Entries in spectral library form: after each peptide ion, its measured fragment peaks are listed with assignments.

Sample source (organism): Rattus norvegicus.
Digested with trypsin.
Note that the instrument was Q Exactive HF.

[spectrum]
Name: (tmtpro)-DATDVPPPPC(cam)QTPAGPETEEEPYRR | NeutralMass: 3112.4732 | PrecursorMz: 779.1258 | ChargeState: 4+
No.	m/z	相対強度	帰属
1	138.055	13
2	167.118	22	int PP-CO
3	175.119	54	y1
4	195.113	24	int PP
5	258.090	16	int PC(cam)
6	296.172	20	y4 2+
7	323.225	17
8	386.149	10	int PC(cam)Q
9	420.241	30	b1
10	487.197	10	int PC(cam)QT
11	491.278	23	b2
12	574.314	39	b3-H2O
13	584.249	17	int PPC(cam)QT
14	591.336	24	y4
15	592.325	23	b3
16	689.342	31	b4-H2O
17	706.351	42
18	707.353	565	b4
19	720.378	27	y5
20	788.410	14	b5-H2O
21	805.419	23
22	806.421	379	b5
23	849.422	21	y6
24	903.474	24	b6
25	999.952	10	y17-H2O 2+
26	1079.510	32	y8
27	1088.048	14
28	1305.607	15	y10
29	1362.625	26	y11
30	1400.782	12
31	1513.692	31	y13-NH3
32	1530.718	129	y13
33	1631.765	52	y14
34	1742.799	27	y15-NH3
35	1759.823	38	y15
36	1901.832	11	y16-H2O
37	1919.855	82	y16
38	1939.849	23
39	1957.860	39
40	1972.882	17
41	1999.884	27	y17-NH3
42	2004.930	12
43	2016.907	459	y17
44	2053.918	40
45	2069.930	53
46	2095.938	113	y18-H2O
47	2113.960	999	y18
48	2150.973	19
49	2166.989	26
50	2192.991	53	y19-H2O
51	2211.013	556	y19
52	2290.046	19	y20-H2O
53	2308.065	304	y20
54	2334.219	30
ID confidence: 99%

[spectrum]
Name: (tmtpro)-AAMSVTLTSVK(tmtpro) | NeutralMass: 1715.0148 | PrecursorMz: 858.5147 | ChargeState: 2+
No.	m/z	相対強度	帰属
1	110.071	51
2	120.081	46
3	136.076	15
4	138.055	21
5	175.119	14
6	179.170	19
7	230.170	95
8	232.177	28
9	233.180	69
10	305.214	101	intact tag
11	323.225	123
12	348.257	52	a1
13	376.252	146	b1
14	388.288	33
15	418.296	40
16	424.238	14
17	440.283	11
18	447.289	120	b2
19	450.317	13
20	451.320	240	y1
21	522.357	20
22	547.341	37
23	550.335	19	a3
24	550.388	76	y2
25	578.330	119	b3
26	623.406	11
27	637.368	12	a4
28	637.420	124	y3
29	647.350	25	b4-H2O
30	665.362	143	b4
31	711.365	11
32	736.436	30	a5
33	738.469	146	y4
34	746.419	45	b5-H2O
35	764.430	142	b5
36	773.439	17
37	783.436	12
38	792.461	13
39	821.441	16
40	836.502	14
41	847.467	47	b6-H2O
42	851.552	81	y5
43	865.477	152	b6
44	950.567	15	a7
45	952.600	142	y6
46	960.551	74	b7-H2O
47	978.562	108	b7
48	1001.548	21
49	1035.584	12
50	1051.673	43	y7
51	1061.596	27	b8-H2O
52	1079.610	104	b8
53	1130.619	25
54	1138.703	74	y8
55	1148.631	61	b9-H2O
56	1166.641	34	b9
57	1179.638	13
58	1227.674	11
59	1247.701	76	b10-H2O
60	1265.713	20	b10
61	1269.743	47	y9
62	1340.779	57	y10
63	1411.818	26
64	1483.861	25
65	1486.866	22
66	1536.873	54
67	1540.888	38
68	1554.885	408
69	1558.898	412
70	1698.013	46
71	1716.022	999	precursor
ID confidence: 99%

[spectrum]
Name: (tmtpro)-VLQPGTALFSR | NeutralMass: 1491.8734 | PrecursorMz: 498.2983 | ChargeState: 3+
No.	m/z	相対強度	帰属
1	110.071	15
2	112.087	15	imm(R-NH3)
3	115.087	12
4	120.081	59	imm(F)
5	145.097	14	int TA-CO
6	155.081	93	int PG
7	157.133	16
8	158.092	21	y1-NH3
9	173.092	16	int TA
10	175.119	89	y1
11	184.108	11
12	188.647	27
13	209.092	20
14	210.123	11
15	212.103	33
16	217.097	15	int FS-H2O
17	228.134	15
18	230.170	15
19	233.165	12
20	233.180	10
21	235.107	10	int FS
22	238.118	52	int PGT-H2O
23	242.150	24	int LQ
24	245.124	37	y2-NH3
25	256.129	55	int PGT
26	262.151	39	y2
27	281.161	21
28	283.140	16	int QPG
29	286.176	14	int TAL
30	305.214	91	intact tag
31	309.156	43
32	327.166	48	int PGTA
33	336.206	18
34	349.151	13
35	376.288	178	a1
36	390.303	22
37	392.193	54	y3-NH3
38	401.706	18
39	403.280	41
40	404.283	999	b1
41	409.219	142	y3
42	412.255	24
43	418.298	91
44	422.239	22
45	440.250	27	int PGTAL
46	450.232	52
47	473.377	11
48	489.372	48	a2
49	501.335	18
50	505.277	17	y4-NH3
51	516.362	29
52	517.367	767	b2
53	522.303	185	y4
54	534.393	140
55	548.372	12
56	565.334	39
57	569.308	13
58	587.318	12	int PGTALF
59	593.340	203	y5
60	615.378	18
61	617.430	62	a3
62	628.398	25	b3-NH3
63	644.423	10
64	645.425	314	b3
65	676.376	40	y6-H2O
66	679.377	21
67	694.388	179	y6
68	705.352	14
69	733.399	186	y7-H2O
70	751.410	348	y7
71	782.474	22	b5-NH3
72	786.425	47
73	802.404	52
74	804.433	18
75	813.424	21
76	830.451	374	y8-H2O
77	832.440	11
78	848.462	824	y8
79	899.457	16
80	908.552	20
81	941.484	61
82	958.510	15	y9-H2O
83	959.495	32	y9-NH3
ID confidence: 99%